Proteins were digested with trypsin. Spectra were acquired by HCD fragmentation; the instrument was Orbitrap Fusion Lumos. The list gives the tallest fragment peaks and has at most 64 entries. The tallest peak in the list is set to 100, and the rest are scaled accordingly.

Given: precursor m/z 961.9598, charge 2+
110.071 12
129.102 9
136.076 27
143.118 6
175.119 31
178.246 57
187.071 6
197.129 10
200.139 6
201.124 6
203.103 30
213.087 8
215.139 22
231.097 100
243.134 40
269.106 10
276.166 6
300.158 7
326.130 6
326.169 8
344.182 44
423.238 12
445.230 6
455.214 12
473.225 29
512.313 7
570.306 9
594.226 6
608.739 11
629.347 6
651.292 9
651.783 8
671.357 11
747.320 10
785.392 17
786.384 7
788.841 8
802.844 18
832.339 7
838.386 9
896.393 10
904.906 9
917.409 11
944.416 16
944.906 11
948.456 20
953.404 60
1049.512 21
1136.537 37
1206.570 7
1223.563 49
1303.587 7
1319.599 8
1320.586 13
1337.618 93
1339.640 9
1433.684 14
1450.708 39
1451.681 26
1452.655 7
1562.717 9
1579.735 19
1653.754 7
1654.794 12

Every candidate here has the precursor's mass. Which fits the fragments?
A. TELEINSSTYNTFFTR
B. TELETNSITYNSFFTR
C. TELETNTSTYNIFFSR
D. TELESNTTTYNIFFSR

A, sequence TELEINSSTYNTFFTR.

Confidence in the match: 99%
Ions assigned: 136.076 Imm-Y | 175.119 y1+ | 203.103 a2+ | 213.087 b2-H2O+ | 215.139 internal EL-CO | 231.097 b2+ | 243.134 internal EL | 276.166 y2+ | 326.169 b3-H2O+ | 344.182 b3+ | 423.238 y3+ | 445.230 a4+ | 455.214 b4-H2O+ | 473.225 b4+ | 570.306 y4+ | 671.357 y5+ | 785.392 y6+ | 948.456 y7+ | 1049.512 y8+ | 1136.537 y9+ | 1223.563 y10+ | 1319.599 y11-H2O+ | 1320.586 y11-NH3+ | 1337.618 y11+ | 1433.684 y12-NH3+ | 1450.708 y12+ | 1562.717 y13-NH3+ | 1579.735 y13+